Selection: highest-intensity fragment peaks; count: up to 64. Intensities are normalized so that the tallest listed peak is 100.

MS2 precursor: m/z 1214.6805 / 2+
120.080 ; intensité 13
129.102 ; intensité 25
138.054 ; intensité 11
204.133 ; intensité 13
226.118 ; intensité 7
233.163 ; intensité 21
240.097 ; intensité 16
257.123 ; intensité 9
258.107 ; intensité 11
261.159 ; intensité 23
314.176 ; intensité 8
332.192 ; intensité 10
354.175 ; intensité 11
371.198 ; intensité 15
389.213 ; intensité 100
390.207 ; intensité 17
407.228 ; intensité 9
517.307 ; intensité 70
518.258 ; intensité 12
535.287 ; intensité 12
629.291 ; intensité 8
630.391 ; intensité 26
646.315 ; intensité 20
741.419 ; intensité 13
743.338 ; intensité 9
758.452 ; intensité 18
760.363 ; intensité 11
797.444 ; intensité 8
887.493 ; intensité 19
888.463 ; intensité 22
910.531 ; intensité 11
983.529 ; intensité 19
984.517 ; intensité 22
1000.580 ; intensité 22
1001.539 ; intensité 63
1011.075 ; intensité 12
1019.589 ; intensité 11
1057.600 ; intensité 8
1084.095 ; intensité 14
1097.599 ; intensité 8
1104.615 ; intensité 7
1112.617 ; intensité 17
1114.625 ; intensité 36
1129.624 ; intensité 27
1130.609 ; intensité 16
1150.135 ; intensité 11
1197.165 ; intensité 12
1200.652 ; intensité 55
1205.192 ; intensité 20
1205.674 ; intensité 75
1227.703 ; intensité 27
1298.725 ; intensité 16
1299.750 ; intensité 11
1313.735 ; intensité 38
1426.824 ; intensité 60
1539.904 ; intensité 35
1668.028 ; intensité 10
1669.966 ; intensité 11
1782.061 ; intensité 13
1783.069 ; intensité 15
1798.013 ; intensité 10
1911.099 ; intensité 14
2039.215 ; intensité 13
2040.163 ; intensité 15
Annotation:
- 204.133: y2
- 332.192: y3
- 389.213: y4
- 517.307: y5
- 630.391: y6
- 758.452: y7
- 887.493: y8
- 1000.580: y9
- 1129.624: y10
- 1200.652: y11
- 1313.735: y12
- 1426.824: y13
- 1539.904: y14
- 1668.028: y15
- 1782.061: y16
- 1019.589: y18²⁺
- 1084.095: y19²⁺
- 261.159: b2
- 390.207: b3
- 518.258: b4
- 646.315: b5
- 760.363: b6
- 888.463: b7
- 1001.539: b8
- 1114.625: b9
- 1227.703: b10
- 1298.725: b11
- 1112.617: b19²⁺
- 129.102: y1-H2O
- 741.419: y7-NH3
- 629.291: b5-NH3
- 743.338: b6-NH3
- 983.529: b8-H2O
- 984.517: b8-NH3
- 1097.599: b9-NH3
- 1011.075: b17-H2O²⁺
- 233.163: a2
- 1205.192: precursor-H2O²⁺
- 1205.674: precursor-NH3²⁺
- 240.097: internal EQ-H2O
- 257.123: internal QQ
- 258.107: internal EQ
- 120.080: immonium F
- 1783.069: y16 M+1
Possible peptides:
#1 FLEQQNKILLAELEQLKGQGK at M+1 (probable)
PTMs: none
Molecular formula: C109H183N29O33
Matched intensity: 83%
Organism: Homo sapiens

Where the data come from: The sample comes from Homo sapiens. Conditions of this sample: material: primary proximal tubular epithelial cells; method: SILAC spike-in (heavy reference), Q Exactive. Fragmentation | HCD.